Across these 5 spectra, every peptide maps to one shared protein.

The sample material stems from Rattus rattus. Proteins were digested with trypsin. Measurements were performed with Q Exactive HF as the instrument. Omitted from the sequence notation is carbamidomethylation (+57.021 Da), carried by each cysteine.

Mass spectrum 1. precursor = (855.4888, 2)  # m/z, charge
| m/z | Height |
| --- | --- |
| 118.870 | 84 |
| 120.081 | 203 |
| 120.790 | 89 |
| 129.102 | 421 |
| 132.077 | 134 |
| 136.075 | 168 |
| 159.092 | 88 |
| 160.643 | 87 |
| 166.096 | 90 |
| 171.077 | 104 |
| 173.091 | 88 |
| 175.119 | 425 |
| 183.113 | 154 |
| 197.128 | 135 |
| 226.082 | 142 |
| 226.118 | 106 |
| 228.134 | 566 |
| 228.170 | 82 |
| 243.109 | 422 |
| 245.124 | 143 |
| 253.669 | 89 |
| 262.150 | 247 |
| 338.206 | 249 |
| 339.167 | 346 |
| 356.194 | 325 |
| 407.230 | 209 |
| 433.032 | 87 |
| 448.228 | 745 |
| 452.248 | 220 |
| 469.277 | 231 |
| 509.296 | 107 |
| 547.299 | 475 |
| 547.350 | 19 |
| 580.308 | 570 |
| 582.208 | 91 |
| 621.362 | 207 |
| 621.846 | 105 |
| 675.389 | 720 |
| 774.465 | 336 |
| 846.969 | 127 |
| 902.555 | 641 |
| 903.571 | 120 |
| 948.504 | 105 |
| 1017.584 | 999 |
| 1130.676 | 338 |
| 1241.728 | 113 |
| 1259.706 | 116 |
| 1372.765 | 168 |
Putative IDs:
1. [Gln->pyro-Glu]-QILNQIDKVKVWSR, 99%
Fragment ions: imm. W = 159.092 | y1 = 175.119 | a2 = 197.128 | LN internal = 228.134 | KV internal = 228.170 | NQ internal = 243.109 | y2-NH3 = 245.124 | y2 = 262.150 | b3 = 338.206 | LNQ internal = 356.194 | y3 = 448.228 | b4 = 452.248 | ILNQ internal = 469.277 | y8++ = 509.296 | y4 = 547.299 | b5 = 580.308 | y10-NH3++ = 621.362 | y5 = 675.389 | y6 = 774.465 | prec-NH3++ = 846.969 | y7 = 902.555 | y8 = 1017.584 | y9 = 1130.676 | y11 = 1372.765

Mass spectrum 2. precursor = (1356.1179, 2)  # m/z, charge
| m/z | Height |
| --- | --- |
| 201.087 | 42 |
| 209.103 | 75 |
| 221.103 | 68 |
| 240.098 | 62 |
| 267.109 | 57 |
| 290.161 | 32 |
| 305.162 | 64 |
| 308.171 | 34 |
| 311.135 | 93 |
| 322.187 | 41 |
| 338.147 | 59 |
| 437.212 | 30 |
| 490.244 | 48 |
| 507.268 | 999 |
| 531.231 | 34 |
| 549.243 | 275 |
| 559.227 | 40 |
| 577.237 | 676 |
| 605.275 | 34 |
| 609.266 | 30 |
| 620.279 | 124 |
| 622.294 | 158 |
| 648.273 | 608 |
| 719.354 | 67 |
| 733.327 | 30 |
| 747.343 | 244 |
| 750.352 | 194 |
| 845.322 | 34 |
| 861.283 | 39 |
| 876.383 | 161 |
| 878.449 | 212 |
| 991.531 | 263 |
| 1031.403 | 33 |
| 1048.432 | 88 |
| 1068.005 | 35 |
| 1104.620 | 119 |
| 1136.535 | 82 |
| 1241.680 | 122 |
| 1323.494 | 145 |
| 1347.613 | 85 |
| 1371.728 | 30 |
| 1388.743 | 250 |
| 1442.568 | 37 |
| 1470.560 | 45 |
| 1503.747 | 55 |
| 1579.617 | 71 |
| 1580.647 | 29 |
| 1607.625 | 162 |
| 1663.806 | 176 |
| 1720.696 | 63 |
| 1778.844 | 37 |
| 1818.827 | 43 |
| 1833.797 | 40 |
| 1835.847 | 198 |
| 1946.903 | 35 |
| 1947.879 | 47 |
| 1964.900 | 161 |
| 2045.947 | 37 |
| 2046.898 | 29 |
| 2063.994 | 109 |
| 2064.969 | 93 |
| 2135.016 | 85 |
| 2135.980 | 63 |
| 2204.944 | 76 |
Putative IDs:
1. [Gln->pyro-Glu]-QQAEHAVEGDCDFHILKQDGQFR, 99%
Fragment ions: AE internal = 201.087 | HA internal = 209.103 | b2 = 240.098 | EH internal = 267.109 | y2-NH3 = 305.162 | HAV internal = 308.171 | b3 = 311.135 | y2 = 322.187 | AEH internal = 338.147 | EHAV internal = 437.212 | y4-NH3 = 490.244 | y4 = 507.268 | a5 = 549.243 | b5-H2O = 559.227 | b5 = 577.237 | y5-NH3 = 605.275 | a6 = 620.279 | y5 = 622.294 | b6 = 648.273 | y6-NH3 = 733.327 | b7 = 747.343 | y6 = 750.352 | b8 = 876.383 | y7 = 878.449 | y8 = 991.531 | b10-NH3 = 1031.403 | b10 = 1048.432 | y18++ = 1068.005 | y9 = 1104.620 | y19++ = 1136.535 | y10 = 1241.680 | b12 = 1323.494 | prec-NH3++ = 1347.613 | y11-NH3 = 1371.728 | y11 = 1388.743 | a13 = 1442.568 | b13 = 1470.560 | a14 = 1579.617 | b14 = 1607.625 | y13 = 1663.806 | b15 = 1720.696 | y14 = 1778.844 | y15-NH3 = 1818.827 | b16 = 1833.797 | y15 = 1835.847 | y16-H2O = 1946.903 | y16-NH3 = 1947.879 | y16 = 1964.900 | y17-H2O = 2045.947 | y18 = 2135.016 | b19 = 2204.944

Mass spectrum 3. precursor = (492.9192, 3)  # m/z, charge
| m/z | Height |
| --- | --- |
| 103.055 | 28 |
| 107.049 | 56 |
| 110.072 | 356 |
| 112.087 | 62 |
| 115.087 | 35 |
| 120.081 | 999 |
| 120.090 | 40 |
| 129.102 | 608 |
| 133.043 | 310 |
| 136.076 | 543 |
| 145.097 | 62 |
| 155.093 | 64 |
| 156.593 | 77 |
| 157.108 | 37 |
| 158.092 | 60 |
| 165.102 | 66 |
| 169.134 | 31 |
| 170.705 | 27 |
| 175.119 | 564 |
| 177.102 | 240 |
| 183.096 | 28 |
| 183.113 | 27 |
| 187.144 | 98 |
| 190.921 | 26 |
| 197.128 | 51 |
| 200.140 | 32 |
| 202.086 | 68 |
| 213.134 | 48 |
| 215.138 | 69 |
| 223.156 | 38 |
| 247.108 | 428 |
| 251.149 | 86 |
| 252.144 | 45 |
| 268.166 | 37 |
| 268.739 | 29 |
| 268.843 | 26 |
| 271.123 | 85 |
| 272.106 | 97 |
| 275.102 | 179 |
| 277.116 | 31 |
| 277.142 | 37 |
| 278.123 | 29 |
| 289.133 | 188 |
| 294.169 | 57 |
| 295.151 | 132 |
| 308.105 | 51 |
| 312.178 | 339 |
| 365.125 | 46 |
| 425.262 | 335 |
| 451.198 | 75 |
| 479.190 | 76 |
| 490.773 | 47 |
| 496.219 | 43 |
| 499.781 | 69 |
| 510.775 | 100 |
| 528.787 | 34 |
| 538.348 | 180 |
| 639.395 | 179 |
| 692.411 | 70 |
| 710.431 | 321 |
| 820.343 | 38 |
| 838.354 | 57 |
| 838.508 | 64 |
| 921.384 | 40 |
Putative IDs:
1. [Gln->pyro-Glu]-QYGFCKATLIHR, 99%
Fragment ions: imm. H = 110.072 | imm. R-NH3 = 112.087 | imm. F = 120.081 | imm. C(cam) = 133.043 | imm. Y = 136.076 | y2++ = 156.593 | y1-H2O = 157.108 | y1-NH3 = 158.092 | y1 = 175.119 | TL-CO internal = 187.144 | TL-H2O internal = 197.128 | KA internal = 200.140 | y3++ = 213.134 | TL internal = 215.138 | IH-CO internal = 223.156 | a2 = 247.108 | IH internal = 251.149 | b2 = 275.102 | CK internal = 289.133 | y2-H2O = 294.169 | y2-NH3 = 295.151 | FC internal = 308.105 | y2 = 312.178 | GFC internal = 365.125 | y3 = 425.262 | a4 = 451.198 | b4 = 479.190 | y8-H2O++ = 490.773 | y8++ = 499.781 | y4 = 538.348 | y5 = 639.395 | y6 = 710.431 | b7-H2O = 820.343 | b7 = 838.354 | b8-H2O = 921.384

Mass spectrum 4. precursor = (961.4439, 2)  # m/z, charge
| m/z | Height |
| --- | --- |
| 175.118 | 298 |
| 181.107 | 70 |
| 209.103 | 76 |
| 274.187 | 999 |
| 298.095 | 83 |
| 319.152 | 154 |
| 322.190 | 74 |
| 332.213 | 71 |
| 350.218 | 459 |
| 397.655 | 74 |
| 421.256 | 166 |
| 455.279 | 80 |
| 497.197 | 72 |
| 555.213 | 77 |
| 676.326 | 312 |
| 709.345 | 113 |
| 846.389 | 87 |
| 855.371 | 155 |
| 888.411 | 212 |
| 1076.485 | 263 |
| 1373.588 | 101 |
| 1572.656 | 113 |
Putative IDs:
1. VLHAQCHSTPDSAEDVR, 99%
Fragment ions: y1 = 175.118 | HA-CO internal = 181.107 | HA internal = 209.103 | y2 = 274.187 | CH internal = 298.095 | LHA internal = 322.190 | b3-H2O = 332.213 | b3 = 350.218 | b4 = 421.256 | y6 = 676.326 | b6 = 709.345 | y15++ = 855.371 | y8 = 888.411 | y10 = 1076.485 | y12 = 1373.588 | y14 = 1572.656

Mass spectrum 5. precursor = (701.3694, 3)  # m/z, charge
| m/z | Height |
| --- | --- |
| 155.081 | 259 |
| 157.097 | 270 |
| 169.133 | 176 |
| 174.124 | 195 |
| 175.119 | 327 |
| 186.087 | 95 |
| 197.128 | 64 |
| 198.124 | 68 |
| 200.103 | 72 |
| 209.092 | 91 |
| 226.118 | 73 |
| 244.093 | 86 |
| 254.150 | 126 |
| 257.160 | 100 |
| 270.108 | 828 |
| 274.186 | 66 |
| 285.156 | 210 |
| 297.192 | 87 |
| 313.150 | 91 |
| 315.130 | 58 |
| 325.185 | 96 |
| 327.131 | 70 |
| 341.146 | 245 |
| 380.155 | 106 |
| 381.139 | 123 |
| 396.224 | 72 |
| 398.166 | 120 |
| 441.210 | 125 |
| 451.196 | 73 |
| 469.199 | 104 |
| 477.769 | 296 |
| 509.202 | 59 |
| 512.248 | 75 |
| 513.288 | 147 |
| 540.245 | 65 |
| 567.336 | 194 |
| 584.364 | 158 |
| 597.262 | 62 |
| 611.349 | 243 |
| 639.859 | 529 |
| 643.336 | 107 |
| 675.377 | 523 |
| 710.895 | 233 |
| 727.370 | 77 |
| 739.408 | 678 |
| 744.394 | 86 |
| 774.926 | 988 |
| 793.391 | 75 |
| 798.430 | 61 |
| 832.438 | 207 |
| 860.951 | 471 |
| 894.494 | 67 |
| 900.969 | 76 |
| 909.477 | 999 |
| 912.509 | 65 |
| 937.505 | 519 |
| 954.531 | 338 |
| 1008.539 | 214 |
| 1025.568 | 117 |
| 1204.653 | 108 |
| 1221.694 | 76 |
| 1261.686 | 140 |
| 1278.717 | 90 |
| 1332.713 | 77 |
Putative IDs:
1. VGQPGDAGAAGPVAPLCPGRVR, 99%
Fragment ions: PG internal = 155.081 | b2 = 157.097 | PV-CO internal = 169.133 | y1 = 175.119 | GQ internal = 186.087 | PV internal = 197.128 | QP-CO internal = 198.124 | AGA internal = 200.103 | QP internal = 226.118 | GDA internal = 244.093 | GPV internal = 254.150 | a3 = 257.160 | PGD internal = 270.108 | y2 = 274.186 | b3 = 285.156 | DAGA internal = 315.130 | AGPV internal = 325.185 | PGDA internal = 341.146 | QPGD internal = 398.166 | y8++ = 477.769 | y9++ = 513.288 | y5-NH3 = 567.336 | y5 = 584.364 | y11++ = 611.349 | y12++ = 639.859 | y13++ = 675.377 | y14++ = 710.895 | y6-NH3 = 727.370 | y15++ = 739.408 | y6 = 744.394 | y16++ = 774.926 | y17++ = 832.438 | y18++ = 860.951 | y19-NH3++ = 900.969 | y19++ = 909.477 | y8-NH3 = 937.505 | y8 = 954.531 | y9-NH3 = 1008.539 | y9 = 1025.568 | y11-NH3 = 1204.653 | y11 = 1221.694 | y12-NH3 = 1261.686 | y12 = 1278.717 | y13-NH3 = 1332.713

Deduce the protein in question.
Alpha-2-HS-glycoprotein (Ahsg, P24090, Rattus norvegicus).

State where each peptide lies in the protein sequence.
QILNQIDKVKVWSR (58-71), QQAEHAVEGDCDFHILKQDGQFR (104-126), VLHAQCHSTPDSAEDVR (127-143), QYGFCKATLIHR (226-237), VGQPGDAGAAGPVAPLCPGRVR (327-348).

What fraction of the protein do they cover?
88 of 352 residues, which is 25%.